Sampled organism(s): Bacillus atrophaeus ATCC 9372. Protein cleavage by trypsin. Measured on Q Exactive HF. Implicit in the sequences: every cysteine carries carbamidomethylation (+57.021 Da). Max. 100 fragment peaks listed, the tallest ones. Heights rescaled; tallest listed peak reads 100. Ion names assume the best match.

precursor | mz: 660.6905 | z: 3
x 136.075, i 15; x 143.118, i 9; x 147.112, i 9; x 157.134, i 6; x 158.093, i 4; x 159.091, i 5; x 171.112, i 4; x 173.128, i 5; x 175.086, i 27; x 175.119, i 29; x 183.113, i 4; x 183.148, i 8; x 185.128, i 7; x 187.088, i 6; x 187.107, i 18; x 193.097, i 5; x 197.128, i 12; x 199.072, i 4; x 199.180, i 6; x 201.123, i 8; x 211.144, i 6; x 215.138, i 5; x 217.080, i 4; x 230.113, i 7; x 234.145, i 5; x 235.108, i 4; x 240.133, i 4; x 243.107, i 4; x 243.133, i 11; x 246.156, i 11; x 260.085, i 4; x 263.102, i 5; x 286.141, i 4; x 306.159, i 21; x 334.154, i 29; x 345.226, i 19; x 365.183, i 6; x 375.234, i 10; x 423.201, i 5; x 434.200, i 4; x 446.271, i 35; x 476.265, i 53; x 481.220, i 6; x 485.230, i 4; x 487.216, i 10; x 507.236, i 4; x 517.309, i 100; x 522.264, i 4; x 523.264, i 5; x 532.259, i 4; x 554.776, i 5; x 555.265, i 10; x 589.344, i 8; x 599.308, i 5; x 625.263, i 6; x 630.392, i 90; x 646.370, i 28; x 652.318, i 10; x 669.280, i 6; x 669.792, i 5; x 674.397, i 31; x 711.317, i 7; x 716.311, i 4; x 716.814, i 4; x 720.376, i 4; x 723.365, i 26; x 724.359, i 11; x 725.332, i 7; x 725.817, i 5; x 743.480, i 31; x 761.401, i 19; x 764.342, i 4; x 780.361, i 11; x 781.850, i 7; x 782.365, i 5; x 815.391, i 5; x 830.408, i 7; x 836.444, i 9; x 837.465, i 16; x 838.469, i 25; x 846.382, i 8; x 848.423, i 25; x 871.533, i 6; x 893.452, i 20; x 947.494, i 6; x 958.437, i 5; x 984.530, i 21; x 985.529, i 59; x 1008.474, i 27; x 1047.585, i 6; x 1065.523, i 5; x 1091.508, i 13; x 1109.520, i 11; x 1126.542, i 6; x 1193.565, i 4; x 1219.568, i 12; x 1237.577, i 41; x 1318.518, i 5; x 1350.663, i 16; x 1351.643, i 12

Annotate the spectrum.
y1-NH3 (158.09) | y1 (175.12) | a2 (197.13) | internal AAS (230.11) | internal GLD (286.14) | y3 (375.23) | y4 (446.27) | b4 (487.22) | y5 (517.31) | b10²⁺ (555.27) | y6 (630.39) | y7 (743.48) | b7 (780.36) | y8 (871.53) | b8 (893.45) | b9 (1008.47) | b10-H2O (1091.51) | b10 (1109.52) | b11-H2O (1219.57) | b11 (1237.58) | b12 (1350.66)

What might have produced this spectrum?
(-17.03)-QIFDVHGLDTQIIAASIR [firm]
Probably co-isolated: FWFYPVFVGR, charge 2, m/z 659.34; its peaks: b2 (334.15) | b3 (481.22) | y6 (674.40) | y7 (837.47) | y8 (984.53)